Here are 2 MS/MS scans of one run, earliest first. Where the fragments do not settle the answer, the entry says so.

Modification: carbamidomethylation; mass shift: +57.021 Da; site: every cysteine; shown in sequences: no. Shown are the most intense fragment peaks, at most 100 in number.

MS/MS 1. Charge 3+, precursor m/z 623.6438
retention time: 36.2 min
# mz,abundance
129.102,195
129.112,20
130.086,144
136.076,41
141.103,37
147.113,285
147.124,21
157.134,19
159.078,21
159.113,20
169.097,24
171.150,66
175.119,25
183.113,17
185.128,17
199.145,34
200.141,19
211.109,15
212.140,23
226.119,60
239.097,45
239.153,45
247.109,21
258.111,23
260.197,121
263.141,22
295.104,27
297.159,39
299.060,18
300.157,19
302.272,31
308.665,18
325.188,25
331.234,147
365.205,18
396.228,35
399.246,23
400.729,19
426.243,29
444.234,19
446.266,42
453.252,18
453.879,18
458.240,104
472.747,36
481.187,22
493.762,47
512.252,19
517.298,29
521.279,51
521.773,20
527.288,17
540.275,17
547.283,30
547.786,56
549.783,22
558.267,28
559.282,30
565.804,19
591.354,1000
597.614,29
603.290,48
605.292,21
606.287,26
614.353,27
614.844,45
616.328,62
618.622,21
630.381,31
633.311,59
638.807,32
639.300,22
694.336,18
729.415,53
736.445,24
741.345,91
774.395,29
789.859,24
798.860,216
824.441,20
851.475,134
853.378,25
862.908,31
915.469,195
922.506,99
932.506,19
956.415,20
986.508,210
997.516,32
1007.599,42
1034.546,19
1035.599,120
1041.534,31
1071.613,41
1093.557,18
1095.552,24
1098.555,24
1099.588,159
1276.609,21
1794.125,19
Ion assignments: nothing assigned
Matches: not identified

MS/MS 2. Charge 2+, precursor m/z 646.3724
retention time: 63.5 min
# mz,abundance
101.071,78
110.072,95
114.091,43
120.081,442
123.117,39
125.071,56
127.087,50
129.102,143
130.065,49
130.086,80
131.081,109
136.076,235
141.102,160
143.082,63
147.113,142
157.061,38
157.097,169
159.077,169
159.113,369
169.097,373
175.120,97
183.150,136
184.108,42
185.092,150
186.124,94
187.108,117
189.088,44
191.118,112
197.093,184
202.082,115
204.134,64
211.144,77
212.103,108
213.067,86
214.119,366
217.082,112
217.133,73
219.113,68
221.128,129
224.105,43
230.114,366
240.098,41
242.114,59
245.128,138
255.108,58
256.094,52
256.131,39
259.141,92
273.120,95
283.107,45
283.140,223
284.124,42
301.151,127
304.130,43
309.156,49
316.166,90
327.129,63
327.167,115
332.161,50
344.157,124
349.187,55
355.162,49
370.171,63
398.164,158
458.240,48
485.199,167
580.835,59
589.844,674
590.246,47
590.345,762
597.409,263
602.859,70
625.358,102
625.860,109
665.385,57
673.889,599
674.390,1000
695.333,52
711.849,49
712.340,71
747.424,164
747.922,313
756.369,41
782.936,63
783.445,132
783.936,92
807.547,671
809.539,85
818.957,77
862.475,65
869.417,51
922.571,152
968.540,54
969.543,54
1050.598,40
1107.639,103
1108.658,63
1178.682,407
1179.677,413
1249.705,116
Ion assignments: 175.120 y1, 597.409 y5, 807.547 y7, 922.571 y8, 1107.639 y10, 602.859 y11^2, 185.092 b2, 242.114 b3, 370.171 b4, 485.199 b5, 695.333 b7, 224.105 b3-H2O, 157.097 a2, 214.119 a3, 101.071 Imm-Q
Matches:
#1 SPGQDPIPIVLR: confident
Molecular formula: C58H98N16O17
Order not shown by the fragments: P6-I7, P8-L11

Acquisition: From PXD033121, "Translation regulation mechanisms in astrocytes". Species: Mus musculus. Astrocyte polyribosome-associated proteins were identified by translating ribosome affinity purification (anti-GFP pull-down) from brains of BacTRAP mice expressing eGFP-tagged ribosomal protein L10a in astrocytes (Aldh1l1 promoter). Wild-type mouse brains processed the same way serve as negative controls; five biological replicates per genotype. Brain homogenate TRAP with anti-GFP magnetic beads after bead and IgG pre-clearing, KCl washes, Laemmli elution, SDS-PAGE single gel slice, in-gel trypsin/Lys-C digestion, label-free LC-MS/MS on Q Exactive HF-X. Digested with trypsin. Method used for fragmentation: HCD.